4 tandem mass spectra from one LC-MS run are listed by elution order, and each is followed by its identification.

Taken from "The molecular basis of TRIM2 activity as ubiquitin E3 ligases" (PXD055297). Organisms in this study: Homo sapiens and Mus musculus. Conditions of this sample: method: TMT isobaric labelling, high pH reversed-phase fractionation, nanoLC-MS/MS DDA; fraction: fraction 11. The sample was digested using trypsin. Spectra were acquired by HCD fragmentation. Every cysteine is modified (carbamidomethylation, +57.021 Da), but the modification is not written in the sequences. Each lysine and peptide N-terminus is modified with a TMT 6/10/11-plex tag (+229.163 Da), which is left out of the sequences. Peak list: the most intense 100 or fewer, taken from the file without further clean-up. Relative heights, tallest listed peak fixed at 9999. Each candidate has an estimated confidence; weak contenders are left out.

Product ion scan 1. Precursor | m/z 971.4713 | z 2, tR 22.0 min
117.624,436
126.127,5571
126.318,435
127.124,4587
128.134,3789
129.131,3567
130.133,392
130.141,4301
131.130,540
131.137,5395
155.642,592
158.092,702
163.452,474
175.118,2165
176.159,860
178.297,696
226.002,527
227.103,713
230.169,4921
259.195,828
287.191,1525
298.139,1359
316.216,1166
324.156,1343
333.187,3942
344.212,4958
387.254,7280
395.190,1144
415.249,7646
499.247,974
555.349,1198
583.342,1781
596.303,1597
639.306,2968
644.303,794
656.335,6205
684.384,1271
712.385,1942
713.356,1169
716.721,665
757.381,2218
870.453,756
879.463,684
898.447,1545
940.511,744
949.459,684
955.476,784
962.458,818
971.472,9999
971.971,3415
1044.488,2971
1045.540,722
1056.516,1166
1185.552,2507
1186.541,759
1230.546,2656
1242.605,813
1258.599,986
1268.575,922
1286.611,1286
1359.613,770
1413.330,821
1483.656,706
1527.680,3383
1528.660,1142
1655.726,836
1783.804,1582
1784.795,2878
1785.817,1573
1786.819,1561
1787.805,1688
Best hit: GGAPAEGEGTETPPEASR
Estimated probability: 0.99
Peak assignments: 971.472 -> precursor++, 415.249 -> b3, 387.254 -> a3, 656.335 -> y6, 126.127 -> reporter, 131.137 -> reporter, 344.212 -> b2, 230.169 -> intact tag, 127.124 -> reporter, 130.141 -> reporter, 333.187 -> y3, 128.134 -> reporter, 129.131 -> reporter, 971.971 -> precursor++ M+1, 1527.680 -> y15, 1044.488 -> y10, 639.306 -> y6-NH3, 1230.546 -> y12, 1185.552 -> b11, 757.381 -> y7, 175.118 -> y1, 712.385 -> b6, 583.342 -> b5, 898.447 -> b8, 287.191 -> b1, 298.139 -> internal PAE, 324.156 -> internal PPE, 1286.611 -> b12, 684.384 -> a6, 1056.516 -> b10, 316.216 -> a2, 395.190 -> internal PPEA, 1268.575 -> b12-H2O, 1655.726 -> y17, 259.195 -> a1, 962.458 -> precursor-H2O++, 955.476 -> b9, 1359.613 -> y13, 870.453 -> a8, 227.103 -> internal PE, 158.092 -> y1-NH3, 131.130 -> reporter, 130.133 -> reporter

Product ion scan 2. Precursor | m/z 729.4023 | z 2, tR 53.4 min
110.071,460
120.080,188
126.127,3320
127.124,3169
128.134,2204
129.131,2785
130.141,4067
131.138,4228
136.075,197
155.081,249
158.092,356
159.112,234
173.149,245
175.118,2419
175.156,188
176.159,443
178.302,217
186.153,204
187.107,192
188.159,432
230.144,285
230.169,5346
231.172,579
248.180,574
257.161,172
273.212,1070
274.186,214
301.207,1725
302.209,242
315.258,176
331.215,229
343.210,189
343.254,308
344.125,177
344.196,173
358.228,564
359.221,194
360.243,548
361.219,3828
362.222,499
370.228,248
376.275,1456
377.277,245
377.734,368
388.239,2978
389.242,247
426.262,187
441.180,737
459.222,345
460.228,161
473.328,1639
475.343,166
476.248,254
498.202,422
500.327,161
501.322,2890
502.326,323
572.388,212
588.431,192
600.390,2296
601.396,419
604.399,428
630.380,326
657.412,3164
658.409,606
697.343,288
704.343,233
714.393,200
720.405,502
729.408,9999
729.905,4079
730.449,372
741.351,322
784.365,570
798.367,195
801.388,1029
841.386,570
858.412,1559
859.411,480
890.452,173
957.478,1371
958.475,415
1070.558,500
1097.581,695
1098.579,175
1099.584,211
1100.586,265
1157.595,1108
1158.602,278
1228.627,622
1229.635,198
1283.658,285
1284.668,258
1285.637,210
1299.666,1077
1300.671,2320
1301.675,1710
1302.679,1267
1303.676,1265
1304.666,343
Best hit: ASIVGPPMDSVR
Estimated probability: 0.99
Peak assignments: 230.169 -> intact tag, 131.138 -> reporter, 130.141 -> reporter, 361.219 -> y3, 126.127 -> reporter, 127.124 -> reporter, 657.412 -> b5, 388.239 -> b2, 501.322 -> b3, 129.131 -> reporter, 175.118 -> y1, 600.390 -> b4, 128.134 -> reporter, 301.207 -> b1, 473.328 -> a3, 858.412 -> y8, 957.478 -> y9, 1157.595 -> y11, 273.212 -> a1, 801.388 -> y7, 441.180 -> internal PPMD, 1097.581 -> b9, 231.172 -> intact tag M+1, 784.365 -> y7-NH3, 841.386 -> y8-NH3, 360.243 -> a2, 1070.558 -> y10, 362.222 -> y3 M+1, 859.411 -> y8 M+1, 601.396 -> b4 M+1, 958.475 -> y9 M+1, 158.092 -> y1-NH3, 459.222 -> y4-NH3, 502.326 -> b3 M+1, 1158.602 -> y11 M+1, 1100.586 -> b9 M+3, 476.248 -> y4, 155.081 -> internal GP, 370.228 -> b2-H2O, 389.242 -> b2 M+1, 302.209 -> b1 M+1, 159.112 -> internal SV-CO, 704.343 -> y6, 274.186 -> y2, 1099.584 -> b9 M+2, 187.107 -> internal SV, 343.210 -> y3-H2O, 344.125 -> internal PMD, 1098.579 -> b9 M+1, 344.196 -> y3-NH3, 257.161 -> y2-NH3, 460.228 -> y4-NH3 M+1

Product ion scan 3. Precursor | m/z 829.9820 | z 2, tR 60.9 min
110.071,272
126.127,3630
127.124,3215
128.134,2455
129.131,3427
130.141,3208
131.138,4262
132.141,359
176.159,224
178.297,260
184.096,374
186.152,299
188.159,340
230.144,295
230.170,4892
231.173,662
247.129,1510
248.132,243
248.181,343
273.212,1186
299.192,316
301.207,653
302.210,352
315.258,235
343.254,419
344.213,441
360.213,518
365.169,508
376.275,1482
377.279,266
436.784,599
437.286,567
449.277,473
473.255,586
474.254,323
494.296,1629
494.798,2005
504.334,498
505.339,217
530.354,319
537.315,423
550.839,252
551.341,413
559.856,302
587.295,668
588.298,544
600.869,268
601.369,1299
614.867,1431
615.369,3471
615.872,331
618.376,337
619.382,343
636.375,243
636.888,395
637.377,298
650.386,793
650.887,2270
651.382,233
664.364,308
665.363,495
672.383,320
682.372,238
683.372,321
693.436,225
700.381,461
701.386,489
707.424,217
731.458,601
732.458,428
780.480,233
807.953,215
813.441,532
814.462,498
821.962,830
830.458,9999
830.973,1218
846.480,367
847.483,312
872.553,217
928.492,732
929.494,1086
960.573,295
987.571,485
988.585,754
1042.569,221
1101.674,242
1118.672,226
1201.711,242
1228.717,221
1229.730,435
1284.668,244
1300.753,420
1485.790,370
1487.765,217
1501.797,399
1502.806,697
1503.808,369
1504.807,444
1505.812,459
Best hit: NENLLDLNQK
Estimated probability: 0.90
Peak assignments: 230.170 -> intact tag, 131.138 -> reporter, 126.127 -> reporter, 129.131 -> reporter, 127.124 -> reporter, 130.141 -> reporter, 128.134 -> reporter, 376.275 -> y1, 928.492 -> b6, 587.295 -> b3, 231.173 -> intact tag M+1, 731.458 -> y4, 473.255 -> b2, 504.334 -> y2, 700.381 -> b4, 344.213 -> b1, 732.458 -> y4 M+1, 846.480 -> y5, 132.141 -> reporter M+1, 618.376 -> y3, 474.254 -> b2 M+1, 672.383 -> a4, 847.483 -> y5 M+1, 377.279 -> y1 M+1, 682.372 -> b4-H2O, 505.339 -> y2 M+1

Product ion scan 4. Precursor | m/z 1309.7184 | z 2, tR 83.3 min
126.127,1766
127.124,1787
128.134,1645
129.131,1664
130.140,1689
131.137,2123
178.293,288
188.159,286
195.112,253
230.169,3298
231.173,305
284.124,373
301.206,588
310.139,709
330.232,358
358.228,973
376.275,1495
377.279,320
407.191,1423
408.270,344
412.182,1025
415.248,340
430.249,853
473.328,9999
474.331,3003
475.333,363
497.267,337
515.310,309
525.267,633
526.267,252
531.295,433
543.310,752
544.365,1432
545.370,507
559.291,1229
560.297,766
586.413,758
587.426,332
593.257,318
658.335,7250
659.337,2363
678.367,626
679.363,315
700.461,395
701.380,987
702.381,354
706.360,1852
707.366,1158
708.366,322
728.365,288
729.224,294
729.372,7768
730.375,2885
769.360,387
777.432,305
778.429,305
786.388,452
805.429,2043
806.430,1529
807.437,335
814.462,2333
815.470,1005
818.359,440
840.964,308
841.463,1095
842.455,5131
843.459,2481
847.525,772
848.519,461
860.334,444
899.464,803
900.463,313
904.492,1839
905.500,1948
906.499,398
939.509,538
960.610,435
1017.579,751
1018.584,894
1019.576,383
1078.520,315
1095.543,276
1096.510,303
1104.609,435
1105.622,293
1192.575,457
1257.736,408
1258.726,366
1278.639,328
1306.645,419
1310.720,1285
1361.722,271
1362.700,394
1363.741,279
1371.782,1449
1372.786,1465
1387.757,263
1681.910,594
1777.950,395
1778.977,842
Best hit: AEEFVVLSQEPSVSETIAPK
Estimated probability: 0.99
Peak assignments: 473.328 -> y2, 230.169 -> intact tag, 474.331 -> y2 M+1, 131.137 -> reporter, 805.429 -> b5, 905.500 -> b6 M+1, 706.360 -> b4, 904.492 -> b6, 127.124 -> reporter, 126.127 -> reporter, 130.140 -> reporter, 129.131 -> reporter, 128.134 -> reporter, 806.430 -> b5 M+1, 376.275 -> y1, 544.365 -> y3, 559.291 -> b3, 707.366 -> b4 M+1, 1018.584 -> b7 M+1, 430.249 -> b2, 560.297 -> b3 M+1, 1017.579 -> b7, 678.367 -> a4, 301.206 -> b1, 545.370 -> y3 M+1, 1104.609 -> b8, 531.295 -> a3, 906.499 -> b6 M+2, 475.333 -> y2 M+2, 807.437 -> b5 M+2, 708.366 -> b4 M+2, 377.279 -> y1 M+1, 777.432 -> a5, 231.173 -> intact tag M+1, 778.429 -> a5 M+1, 1105.622 -> b8 M+1, 1361.722 -> b10
Further peaks fit a co-eluting peptide: QGQDAIPPPDPGEQIFNLPK/2 at m/z 1310.21, with 415.248 -> b2, 543.310 -> b3, 586.413 -> y3, 658.335 -> b4, 729.372 -> b5, 842.455 -> b6, 847.525 -> y5, 939.509 -> b7, 960.610 -> y6, 1371.782 -> y10